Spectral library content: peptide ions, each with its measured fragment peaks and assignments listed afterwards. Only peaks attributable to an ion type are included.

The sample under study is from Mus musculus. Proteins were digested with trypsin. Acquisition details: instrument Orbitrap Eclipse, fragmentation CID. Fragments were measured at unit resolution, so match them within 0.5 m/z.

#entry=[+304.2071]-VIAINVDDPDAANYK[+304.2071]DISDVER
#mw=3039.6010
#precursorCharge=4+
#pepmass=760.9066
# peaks
1170.83,43 = y18 2+
1145.69,15 = b8 13C
1144.78,24 = b8
1114.00,42 = y17 2+
1064.04,100 = y16 2+
1006.73,54 = y15 2+
949.10,93 = y14 2+
888.95,17 = b14 2+
843.23,20 = y12 2+
842.48,19 = y20 3+
815.68,39 = b5
807.33,30 = b13 2+ or y11 2+
772.17,14 = y10 2+
740.95,13 = b12-H2O 2+
714.71,19 = b11 2+
709.88,12 = y16 3+
705.68,9 = b11-H2O 2+
701.59,48 = b4
633.35,96 = y14 3+ or y8 2+
605.38,51 = y5
589.38,18 = b3 13C
588.51,52 = b3
518.22,11 = y4
458.07,59 = b6 2+
408.43,20 = b5 2+ or y7-H2O 2+
404.33,10 = b1
ID confidence: 99%

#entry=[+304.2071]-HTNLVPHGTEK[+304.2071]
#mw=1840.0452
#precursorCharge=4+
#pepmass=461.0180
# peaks
580.60,83 = y2 or b8 2+
552.64,98 = b7 2+
536.25,100 = y7 2+
442.47,78 = b1
434.37,79 = y1-NH3
421.49,76 = b9 3+
387.83,79 = b8 3+
ID confidence: 99%

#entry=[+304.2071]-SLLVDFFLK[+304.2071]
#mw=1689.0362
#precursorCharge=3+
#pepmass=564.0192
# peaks
979.67,28 = b6
833.76,4 = b5 13C
832.58,30 = b5
717.53,8 = b4
711.62,12 = y3
620.37,70 = b8 2+
555.06,29 = b7-H2O 2+
490.42,90 = b6 2+
452.26,6 = y1 13C
451.35,100 = y1
429.94,6 = y4 2+
416.90,6 = b5 2+
359.36,7 = b4 2+
ID confidence: 98%

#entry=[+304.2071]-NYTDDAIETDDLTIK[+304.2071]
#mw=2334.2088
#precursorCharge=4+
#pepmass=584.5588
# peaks
984.53,15 = b6
966.56,4 = b6-H2O
886.73,23 = b13 2+
877.49,16 = y13 2+ or b13-H2O 2+
770.49,10 = b11-H2O 2+ or a4
676.62,21 = y9 2+
664.40,7 = b9 2+
619.91,34 = y8 2+
614.17,14 = b8 2+
611.08,10 = y8-H2O 2+
564.51,15 = y2
549.58,33 = b7 2+
492.95,30 = b6 2+
457.41,9 = b5 2+
452.60,4 = y1 13C
451.49,100 = y1
419.38,4 = b1
282.84,10 = y2 2+
ID confidence: 99%